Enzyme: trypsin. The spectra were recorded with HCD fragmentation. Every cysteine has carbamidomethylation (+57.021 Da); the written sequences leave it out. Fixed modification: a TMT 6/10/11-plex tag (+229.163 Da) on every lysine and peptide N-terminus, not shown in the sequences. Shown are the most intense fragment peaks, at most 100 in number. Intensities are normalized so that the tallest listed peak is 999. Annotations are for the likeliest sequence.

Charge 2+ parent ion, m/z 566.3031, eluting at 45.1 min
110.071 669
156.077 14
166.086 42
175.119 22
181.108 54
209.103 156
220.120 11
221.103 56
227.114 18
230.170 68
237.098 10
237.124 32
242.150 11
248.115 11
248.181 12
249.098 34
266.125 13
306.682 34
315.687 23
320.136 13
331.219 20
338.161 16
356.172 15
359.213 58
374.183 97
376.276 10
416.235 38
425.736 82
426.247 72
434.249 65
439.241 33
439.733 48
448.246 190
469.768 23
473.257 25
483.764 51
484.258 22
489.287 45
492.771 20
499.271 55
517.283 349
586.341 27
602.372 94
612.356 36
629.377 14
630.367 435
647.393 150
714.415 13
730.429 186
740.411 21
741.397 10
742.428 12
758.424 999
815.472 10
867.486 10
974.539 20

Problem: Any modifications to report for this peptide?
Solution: No, none to report.

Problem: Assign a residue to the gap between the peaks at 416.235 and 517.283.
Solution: Taking the difference yields 101.048, in agreement with threonine (T), residue mass 101.048.

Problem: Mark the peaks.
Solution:
- y1+, 166.086
- y2+, 237.124
- y3+, 374.183
- b1+, 359.213
- b2+, 416.235
- b3+, 517.283
- b4+, 630.367
- b5+, 758.424
- b6++, 448.246
- b7++, 483.764
- y3-H2O+, 356.172
- b3-H2O+, 499.271
- b4-H2O+, 612.356
- b5-H2O+, 740.411
- b5-NH3+, 741.397
- b6-H2O++, 439.241
- b6-NH3++, 439.733
- a1+, 331.219
- a3+, 489.287
- a4+, 602.372
- a5+, 730.429
- internal HA-CO, 181.108
- internal HA, 209.103
- internal LQ, 242.150
- internal QH, 266.125
- imm. H, 110.071
- cleaved tag, 230.170

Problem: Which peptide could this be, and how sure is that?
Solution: EGTLQHAF
Confidence in the match: 99%

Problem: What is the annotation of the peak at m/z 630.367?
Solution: m/z 630.367 corresponds to b4+, i.e. the first 4 residues (EGTL), charge 1+.